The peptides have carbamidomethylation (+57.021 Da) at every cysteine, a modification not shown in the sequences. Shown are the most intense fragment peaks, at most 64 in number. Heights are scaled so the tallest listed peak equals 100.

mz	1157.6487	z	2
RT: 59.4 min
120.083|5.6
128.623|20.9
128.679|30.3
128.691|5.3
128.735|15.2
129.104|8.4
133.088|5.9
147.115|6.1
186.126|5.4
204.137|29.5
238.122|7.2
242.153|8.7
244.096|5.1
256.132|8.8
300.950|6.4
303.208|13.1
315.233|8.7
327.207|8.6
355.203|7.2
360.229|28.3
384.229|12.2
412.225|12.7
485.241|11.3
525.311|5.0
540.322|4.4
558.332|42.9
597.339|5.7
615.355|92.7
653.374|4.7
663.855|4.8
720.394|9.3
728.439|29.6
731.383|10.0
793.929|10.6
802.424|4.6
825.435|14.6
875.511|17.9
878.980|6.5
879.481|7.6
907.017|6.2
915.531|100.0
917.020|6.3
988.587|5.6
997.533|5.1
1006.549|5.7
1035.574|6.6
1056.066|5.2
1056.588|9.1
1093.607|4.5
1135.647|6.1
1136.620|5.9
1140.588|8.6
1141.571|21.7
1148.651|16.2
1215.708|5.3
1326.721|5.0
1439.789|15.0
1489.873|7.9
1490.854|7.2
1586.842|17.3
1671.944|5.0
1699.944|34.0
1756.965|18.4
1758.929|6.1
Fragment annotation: 147.115 (y1 +K); 204.137 (y2 +G); 303.208 (y3 +V); 360.229 (y4 +G); 558.332 (y6 +PT); 615.355 (y7 +G); 728.439 (y8 +L); 875.511 (y9 +F); 988.587 (y10 +L); 1489.873 (y15); 915.531 (y18++ +PSR); 1093.607 (y21++ +LQD); 242.153 (b3 +AGL); 485.241 (b5 +QD); 825.435 (b8 +PSR); 1035.574 (b10 +PL); 663.855 (b13++ +GSF); 1439.789 (b14 +L); 720.394 (b14++); 1586.842 (b15 +F); 793.929 (b15++); 1699.944 (b16 +L); 1756.965 (b17 +G); 878.980 (b17++); 1006.549 (b20++ +PTG); 129.104 (y1-H2O); 186.126 (y2-H2O); 540.322 (y6-H2O); 597.339 (y7-H2O); 907.017 (y18-NH3++); 997.533 (b20-H2O++); 1671.944 (a16); 1148.651 (precursor-H2O++); 238.122 (internal GPT-H2O); 244.096 (internal QD); 256.132 (internal GPT); 355.203 (internal PLGS); 412.225 (internal PTGVG); 120.083 (immonium F); 879.481 (b17++ isotope)
Plausible peptides:
- AGLQDPSRPLGSFLFLGPTGVGK, 99%
Modifications: none; Molecular formula: C106H168N28O30; Precursor mass error: +15.0 ppm; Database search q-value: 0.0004; Order taken from the database: A1-G2, Q4-D5, P6-R8, P9-L10, G11-F13, P18-T19

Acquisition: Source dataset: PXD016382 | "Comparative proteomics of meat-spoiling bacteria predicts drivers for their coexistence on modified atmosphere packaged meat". Recorded for this sample: material: bacterial cells; medium: meat simulation medium; time: exponential growth phase. The digest was prepared with trypsin. The peptide ions were fragmented by HCD; the mass spectrometer was Q Exactive HF-X.